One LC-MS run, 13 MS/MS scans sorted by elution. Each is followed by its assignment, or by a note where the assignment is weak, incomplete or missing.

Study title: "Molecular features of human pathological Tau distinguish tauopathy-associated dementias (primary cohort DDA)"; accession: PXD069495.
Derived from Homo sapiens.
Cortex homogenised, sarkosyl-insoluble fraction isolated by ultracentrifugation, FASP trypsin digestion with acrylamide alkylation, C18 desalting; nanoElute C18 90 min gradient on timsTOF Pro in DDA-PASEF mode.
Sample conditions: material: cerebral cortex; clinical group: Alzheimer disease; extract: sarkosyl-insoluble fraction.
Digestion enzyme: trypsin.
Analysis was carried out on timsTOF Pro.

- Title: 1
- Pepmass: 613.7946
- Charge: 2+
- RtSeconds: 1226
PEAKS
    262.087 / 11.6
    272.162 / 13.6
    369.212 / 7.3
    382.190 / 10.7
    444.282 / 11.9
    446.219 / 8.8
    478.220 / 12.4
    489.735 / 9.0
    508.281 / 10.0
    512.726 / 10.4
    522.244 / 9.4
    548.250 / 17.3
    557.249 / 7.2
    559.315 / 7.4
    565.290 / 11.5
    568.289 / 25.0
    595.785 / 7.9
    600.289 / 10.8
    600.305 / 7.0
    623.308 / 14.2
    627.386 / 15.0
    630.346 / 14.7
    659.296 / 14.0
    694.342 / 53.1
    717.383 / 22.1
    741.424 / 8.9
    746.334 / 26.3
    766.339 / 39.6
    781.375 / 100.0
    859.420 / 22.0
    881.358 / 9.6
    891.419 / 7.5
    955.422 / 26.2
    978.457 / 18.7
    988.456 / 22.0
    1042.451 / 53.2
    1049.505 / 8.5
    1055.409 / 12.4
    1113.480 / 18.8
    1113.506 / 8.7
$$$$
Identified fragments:
508.281 → y4
623.308 → y5
694.342 → y6
781.375 → y7
955.422 → y8
478.220 → y8++
1042.451 → y9
1113.480 → y10
557.249 → y10++
272.162 → b3
444.282 → y4-CH4SO
630.346 → y6-CH4SO
382.190 → y7-H2O++
891.419 → y8-CH4SO
446.219 → y8-CH4SO++
978.457 → y9-CH4SO
512.726 → y9-H2O++
548.250 → y10-H2O++
262.087 → internal-SC(pam)
Interpretation: LASC(pam)SADM(ox)TIK
Confidence: 0.99

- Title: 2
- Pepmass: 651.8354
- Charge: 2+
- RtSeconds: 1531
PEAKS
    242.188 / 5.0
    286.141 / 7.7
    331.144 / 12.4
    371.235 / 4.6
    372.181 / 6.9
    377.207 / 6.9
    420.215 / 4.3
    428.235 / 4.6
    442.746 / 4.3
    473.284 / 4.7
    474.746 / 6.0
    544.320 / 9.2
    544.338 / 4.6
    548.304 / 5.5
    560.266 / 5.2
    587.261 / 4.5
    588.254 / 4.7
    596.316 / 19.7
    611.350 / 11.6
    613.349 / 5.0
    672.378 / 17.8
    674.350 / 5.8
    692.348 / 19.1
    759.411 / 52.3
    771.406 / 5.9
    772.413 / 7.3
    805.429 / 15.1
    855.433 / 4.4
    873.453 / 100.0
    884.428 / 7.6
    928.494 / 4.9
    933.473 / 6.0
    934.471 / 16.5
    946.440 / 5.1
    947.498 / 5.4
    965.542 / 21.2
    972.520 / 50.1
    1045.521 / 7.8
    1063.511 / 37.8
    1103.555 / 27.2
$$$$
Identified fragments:
473.284 → y4
544.320 → y5
672.378 → y6
759.411 → y7
873.453 → y8
972.520 → y9
1103.555 → y10
331.144 → b3
Interpretation: AQMVNSQAANIR
Confidence: 0.99

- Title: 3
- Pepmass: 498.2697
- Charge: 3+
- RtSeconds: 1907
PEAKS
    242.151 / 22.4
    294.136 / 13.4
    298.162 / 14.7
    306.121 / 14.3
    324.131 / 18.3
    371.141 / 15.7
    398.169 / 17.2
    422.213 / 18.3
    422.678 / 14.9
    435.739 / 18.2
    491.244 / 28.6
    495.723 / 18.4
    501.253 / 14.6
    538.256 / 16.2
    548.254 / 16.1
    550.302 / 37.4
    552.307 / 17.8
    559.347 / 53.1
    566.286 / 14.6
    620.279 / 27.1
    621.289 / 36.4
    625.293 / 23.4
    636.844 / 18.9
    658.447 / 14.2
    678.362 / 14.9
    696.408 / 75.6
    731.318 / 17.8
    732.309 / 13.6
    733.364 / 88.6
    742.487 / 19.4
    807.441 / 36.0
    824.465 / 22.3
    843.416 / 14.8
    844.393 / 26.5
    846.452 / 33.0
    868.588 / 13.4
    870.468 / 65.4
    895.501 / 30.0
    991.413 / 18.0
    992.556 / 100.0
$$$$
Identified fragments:
559.347 → y5
696.408 → y6
824.465 → y7
895.501 → y8
992.556 → y9
242.151 → b2
501.253 → b4
807.441 → y7-NH3
306.121 → internal-HGE-H2O
324.131 → internal-HGE
620.279 → internal-PAQHGE
Interpretation: LQMQPAQHGEIIK
Confidence: 0.99

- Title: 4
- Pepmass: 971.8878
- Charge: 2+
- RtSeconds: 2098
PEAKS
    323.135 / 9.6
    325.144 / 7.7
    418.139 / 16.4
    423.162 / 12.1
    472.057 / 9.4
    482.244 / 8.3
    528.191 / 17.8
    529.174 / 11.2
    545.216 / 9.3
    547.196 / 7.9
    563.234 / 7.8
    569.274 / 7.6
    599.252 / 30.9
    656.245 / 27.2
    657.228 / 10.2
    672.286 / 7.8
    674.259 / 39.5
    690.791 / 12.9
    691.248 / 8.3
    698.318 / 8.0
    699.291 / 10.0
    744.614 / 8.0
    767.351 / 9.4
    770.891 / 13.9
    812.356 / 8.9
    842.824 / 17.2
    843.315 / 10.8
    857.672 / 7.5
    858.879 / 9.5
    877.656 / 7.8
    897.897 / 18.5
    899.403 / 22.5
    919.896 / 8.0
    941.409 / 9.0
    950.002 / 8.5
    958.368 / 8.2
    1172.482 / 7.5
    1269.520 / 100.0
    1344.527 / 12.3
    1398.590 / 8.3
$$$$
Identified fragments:
599.252 → y4
698.318 → y5
812.356 → y6
941.409 → y7
1172.482 → y9
1269.520 → y10
699.291 → y11++
418.139 → b3
674.259 → b5
1344.527 → b11
690.791 → y11-NH3++
528.191 → b4-H2O
529.174 → b4-NH3
656.245 → b5-H2O
657.228 → b5-NH3
Interpretation: (fo)-C(pam)NTQQPGC(pam)ENVC(pam)YDK
Confidence: 0.75
Other candidates: C(pam)NT(fo)QQPGC(pam)ENVC(pam)YDK, 0.10
Same sequence; the site is what is uncertain.

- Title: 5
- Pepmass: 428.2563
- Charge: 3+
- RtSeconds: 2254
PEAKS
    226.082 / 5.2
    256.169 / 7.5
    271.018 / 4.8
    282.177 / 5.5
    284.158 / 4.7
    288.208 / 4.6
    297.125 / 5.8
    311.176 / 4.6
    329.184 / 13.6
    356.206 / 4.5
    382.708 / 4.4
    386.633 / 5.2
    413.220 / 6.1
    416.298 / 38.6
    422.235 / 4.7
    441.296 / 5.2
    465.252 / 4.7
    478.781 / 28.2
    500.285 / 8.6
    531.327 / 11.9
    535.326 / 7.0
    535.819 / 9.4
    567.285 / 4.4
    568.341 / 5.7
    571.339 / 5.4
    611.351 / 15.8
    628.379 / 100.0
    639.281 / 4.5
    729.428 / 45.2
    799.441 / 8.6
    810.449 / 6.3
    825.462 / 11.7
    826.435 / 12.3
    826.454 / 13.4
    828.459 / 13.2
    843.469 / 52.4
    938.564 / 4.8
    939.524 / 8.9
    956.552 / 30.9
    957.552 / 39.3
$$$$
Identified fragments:
416.298 → y3
531.327 → y4
628.379 → y5
729.428 → y6
843.469 → y7
422.235 → y7++
956.552 → y8
478.781 → y8++
535.326 → y9++
611.351 → y5-NH3
825.462 → y7-H2O
939.524 → y8-NH3
256.169 → internal-AAI
329.184 → internal-LNT
Interpretation: AAAILNTPDLRK
Confidence: 0.99

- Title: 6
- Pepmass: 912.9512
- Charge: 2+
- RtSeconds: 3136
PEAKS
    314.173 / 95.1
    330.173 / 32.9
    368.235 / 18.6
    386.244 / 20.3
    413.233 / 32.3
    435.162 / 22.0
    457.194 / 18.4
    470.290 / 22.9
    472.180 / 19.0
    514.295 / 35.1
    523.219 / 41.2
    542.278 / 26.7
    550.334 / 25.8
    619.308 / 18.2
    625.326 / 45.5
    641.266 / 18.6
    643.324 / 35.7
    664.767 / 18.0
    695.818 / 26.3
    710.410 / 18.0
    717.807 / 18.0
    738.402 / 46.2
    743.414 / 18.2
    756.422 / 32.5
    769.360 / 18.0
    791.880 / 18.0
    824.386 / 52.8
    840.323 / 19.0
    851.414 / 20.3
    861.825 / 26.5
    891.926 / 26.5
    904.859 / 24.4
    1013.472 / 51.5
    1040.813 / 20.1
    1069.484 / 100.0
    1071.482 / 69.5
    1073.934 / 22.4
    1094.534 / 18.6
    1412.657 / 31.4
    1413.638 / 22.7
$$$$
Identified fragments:
523.219 → y4
824.386 → y7
1069.484 → y10
1412.657 → y13
791.880 → y15++
314.173 → b3
413.233 → b4
542.278 → b5
643.324 → b6
756.422 → b7
625.326 → b6-H2O
738.402 → b7-H2O
Interpretation: LEAVETLGSTSTIC(pam)SDK
Confidence: 0.99

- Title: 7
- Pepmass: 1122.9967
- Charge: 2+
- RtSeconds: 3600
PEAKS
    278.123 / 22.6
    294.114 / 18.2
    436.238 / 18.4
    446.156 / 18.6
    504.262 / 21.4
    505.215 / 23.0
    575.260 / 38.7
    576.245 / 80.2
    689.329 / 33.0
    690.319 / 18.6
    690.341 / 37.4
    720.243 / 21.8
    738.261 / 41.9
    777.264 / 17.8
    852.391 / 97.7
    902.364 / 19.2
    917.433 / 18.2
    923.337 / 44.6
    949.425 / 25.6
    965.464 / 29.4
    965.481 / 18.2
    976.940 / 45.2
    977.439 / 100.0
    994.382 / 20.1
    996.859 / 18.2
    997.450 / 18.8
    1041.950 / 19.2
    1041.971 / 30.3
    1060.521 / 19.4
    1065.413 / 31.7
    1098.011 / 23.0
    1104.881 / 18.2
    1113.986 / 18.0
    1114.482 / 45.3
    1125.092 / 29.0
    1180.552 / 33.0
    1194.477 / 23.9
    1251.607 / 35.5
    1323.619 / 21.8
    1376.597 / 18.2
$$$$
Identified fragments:
576.245 → y5
689.329 → y6
852.391 → y7
965.481 → y8
1180.552 → y10
1251.607 → y11
976.940 → y20++
738.261 → b7
923.337 → b10
994.382 → b11
1065.413 → b12
720.243 → b7-H2O
777.264 → b8-H2O
1113.986 → precursor-H2O++
1114.482 → precursor-NH3++
977.439 → y20++ isotope
Interpretation: YEGSGEDGGAAAQSLYIAN(deam)HAY
Confidence: 0.80

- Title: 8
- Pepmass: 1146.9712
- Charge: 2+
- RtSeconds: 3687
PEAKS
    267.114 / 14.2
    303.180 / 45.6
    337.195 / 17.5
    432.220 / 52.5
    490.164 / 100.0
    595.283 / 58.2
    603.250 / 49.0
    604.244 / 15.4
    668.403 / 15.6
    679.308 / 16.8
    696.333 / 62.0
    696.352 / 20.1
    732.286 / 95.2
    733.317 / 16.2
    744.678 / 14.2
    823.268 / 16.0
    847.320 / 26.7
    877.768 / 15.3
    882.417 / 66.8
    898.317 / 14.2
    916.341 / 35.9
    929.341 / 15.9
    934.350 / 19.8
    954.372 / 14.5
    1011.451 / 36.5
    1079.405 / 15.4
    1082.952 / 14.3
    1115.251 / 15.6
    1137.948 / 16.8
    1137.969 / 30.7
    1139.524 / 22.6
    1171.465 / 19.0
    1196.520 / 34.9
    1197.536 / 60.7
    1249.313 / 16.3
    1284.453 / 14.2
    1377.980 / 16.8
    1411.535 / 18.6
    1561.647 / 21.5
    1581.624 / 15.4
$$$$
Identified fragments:
303.180 → y2
432.220 → y3
595.283 → y4
696.333 → y5
882.417 → y6
1011.451 → y7
1139.524 → y8
1196.520 → y9
1561.647 → y12
490.164 → b4
603.250 → b5
732.286 → b6
847.320 → b7
934.350 → b8
1411.535 → b12
679.308 → y5-NH3
916.341 → b8-H2O
1079.405 → b9-H2O
1137.969 → precursor-H2O++
Interpretation: (fo)-TMNDLEDSYGQEWTYEQR
Confidence: 0.90

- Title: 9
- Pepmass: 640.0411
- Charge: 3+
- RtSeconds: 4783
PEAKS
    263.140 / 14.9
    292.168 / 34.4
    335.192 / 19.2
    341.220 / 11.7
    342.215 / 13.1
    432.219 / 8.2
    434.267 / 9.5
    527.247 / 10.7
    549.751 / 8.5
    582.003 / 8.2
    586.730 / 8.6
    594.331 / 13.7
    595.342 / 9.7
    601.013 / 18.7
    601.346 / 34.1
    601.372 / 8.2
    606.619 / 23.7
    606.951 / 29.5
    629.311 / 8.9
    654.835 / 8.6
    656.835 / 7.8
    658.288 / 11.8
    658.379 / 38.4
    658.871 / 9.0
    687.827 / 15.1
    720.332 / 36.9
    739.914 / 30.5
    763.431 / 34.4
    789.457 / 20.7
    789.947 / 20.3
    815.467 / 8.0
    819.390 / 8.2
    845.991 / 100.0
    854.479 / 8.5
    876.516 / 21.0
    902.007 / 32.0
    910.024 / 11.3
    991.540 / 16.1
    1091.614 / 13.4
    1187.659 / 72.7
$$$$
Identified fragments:
335.192 → y3
434.267 → y4
763.431 → y6
876.516 → y7
991.540 → y8
1187.659 → y10
594.331 → y10++
658.379 → y11++
739.914 → y12++
789.457 → y13++
845.991 → y14++
910.024 → y15++
341.220 → b3
263.140 → internal-VY
292.168 → internal-YK
342.215 → internal-K(gg)V
Interpretation: VQIVYKPVDLSK(gg)VTSK
Confidence: 0.75

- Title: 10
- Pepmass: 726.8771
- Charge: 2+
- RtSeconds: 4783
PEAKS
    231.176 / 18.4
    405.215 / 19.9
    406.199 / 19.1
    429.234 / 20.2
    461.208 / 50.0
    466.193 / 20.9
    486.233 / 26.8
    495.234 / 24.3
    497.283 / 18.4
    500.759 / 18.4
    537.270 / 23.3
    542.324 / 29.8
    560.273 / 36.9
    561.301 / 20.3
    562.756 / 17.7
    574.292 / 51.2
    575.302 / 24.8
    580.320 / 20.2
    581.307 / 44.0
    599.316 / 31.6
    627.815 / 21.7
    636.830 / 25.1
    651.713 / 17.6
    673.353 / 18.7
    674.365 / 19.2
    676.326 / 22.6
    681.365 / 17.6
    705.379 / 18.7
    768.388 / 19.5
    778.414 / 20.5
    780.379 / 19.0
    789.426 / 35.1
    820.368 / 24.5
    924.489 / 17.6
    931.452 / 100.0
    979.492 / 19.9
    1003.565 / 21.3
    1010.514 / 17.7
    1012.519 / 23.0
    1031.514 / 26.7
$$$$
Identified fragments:
780.379 → y7
461.208 → b4
574.292 → b5
673.353 → b6
931.452 → b9
406.199 → y3-NH3
676.326 → y6-NH3
1012.519 → b10-H2O
429.234 → internal-SELV
Interpretation: LMSELVSNGVQIY
Confidence: 0.40
Other candidates: IMSELVSNGVQIY, 0.40
These differ only by I and L, which have the same mass.

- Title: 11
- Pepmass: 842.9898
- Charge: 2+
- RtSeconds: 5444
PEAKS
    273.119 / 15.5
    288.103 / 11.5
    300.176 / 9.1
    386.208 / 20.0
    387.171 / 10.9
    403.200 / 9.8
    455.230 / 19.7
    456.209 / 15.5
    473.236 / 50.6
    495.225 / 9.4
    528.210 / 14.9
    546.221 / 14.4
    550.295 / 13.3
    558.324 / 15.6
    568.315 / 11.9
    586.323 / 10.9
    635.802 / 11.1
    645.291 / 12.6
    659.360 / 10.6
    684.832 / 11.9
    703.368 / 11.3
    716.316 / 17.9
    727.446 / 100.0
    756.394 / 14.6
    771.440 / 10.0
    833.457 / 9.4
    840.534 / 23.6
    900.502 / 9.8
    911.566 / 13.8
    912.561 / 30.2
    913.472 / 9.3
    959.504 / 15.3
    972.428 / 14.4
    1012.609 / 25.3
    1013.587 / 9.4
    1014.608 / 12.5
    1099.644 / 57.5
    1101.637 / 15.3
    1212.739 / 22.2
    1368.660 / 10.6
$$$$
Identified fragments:
727.446 → y6
840.534 → y7
911.566 → y8
1012.609 → y9
1099.644 → y10
1212.739 → y11
473.236 → b5
586.323 → b6
455.230 → b5-H2O
456.209 → b5-NH3
568.315 → b6-H2O
756.394 → b8-H2O
558.324 → a6
273.119 → internal-SNA
Interpretation: SLSNAISTALPLTQLR
Confidence: 0.90

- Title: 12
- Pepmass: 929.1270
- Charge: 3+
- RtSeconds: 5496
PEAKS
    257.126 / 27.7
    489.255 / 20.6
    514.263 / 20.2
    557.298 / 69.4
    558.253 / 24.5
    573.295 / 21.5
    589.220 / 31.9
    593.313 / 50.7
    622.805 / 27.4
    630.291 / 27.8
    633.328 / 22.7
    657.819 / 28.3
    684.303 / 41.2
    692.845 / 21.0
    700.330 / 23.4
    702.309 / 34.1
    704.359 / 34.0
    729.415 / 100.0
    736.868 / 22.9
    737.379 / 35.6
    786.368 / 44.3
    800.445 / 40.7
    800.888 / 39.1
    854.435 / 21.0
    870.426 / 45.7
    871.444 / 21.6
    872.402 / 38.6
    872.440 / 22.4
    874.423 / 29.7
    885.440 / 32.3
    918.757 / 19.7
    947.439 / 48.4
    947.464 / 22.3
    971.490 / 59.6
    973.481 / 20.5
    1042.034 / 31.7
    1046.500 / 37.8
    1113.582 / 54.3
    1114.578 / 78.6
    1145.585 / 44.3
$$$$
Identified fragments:
633.328 → y6
704.359 → y7
947.439 → y9
1046.500 → y10
1145.585 → y11
573.295 → y11++
736.868 → y14++
786.368 → b8
885.440 → b9
514.263 → y5-H2O
692.845 → y13-NH3++
257.126 → internal-AGQ
Interpretation: VEGTAQEAVSAAGAAAQQVVDQATEAGQK
Confidence: 0.90

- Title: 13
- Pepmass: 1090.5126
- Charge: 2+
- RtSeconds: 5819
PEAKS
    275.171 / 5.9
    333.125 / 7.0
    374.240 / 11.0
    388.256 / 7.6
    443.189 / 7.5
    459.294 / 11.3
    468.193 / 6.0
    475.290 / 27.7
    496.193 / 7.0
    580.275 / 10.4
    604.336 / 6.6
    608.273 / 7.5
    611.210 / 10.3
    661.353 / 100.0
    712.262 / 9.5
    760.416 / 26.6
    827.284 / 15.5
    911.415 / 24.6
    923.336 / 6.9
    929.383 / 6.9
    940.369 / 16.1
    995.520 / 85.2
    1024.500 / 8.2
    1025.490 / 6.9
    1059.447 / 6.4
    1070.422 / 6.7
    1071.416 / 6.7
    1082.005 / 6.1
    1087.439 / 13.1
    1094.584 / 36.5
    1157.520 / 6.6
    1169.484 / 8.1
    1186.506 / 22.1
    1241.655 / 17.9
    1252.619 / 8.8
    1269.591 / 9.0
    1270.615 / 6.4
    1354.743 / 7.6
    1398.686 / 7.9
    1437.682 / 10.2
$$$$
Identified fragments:
374.240 → y4
475.290 → y5
604.336 → y6
661.353 → y7
760.416 → y8
911.415 → y9
1024.500 → y10
1398.686 → y13
608.273 → b6
929.383 → b8
1269.591 → b11
443.189 → b5-H2O
580.275 → a6
1082.005 → precursor-NH3++
Interpretation: STSQGFC(pam)FNILC(triox)VGETGIGK
Confidence: 0.90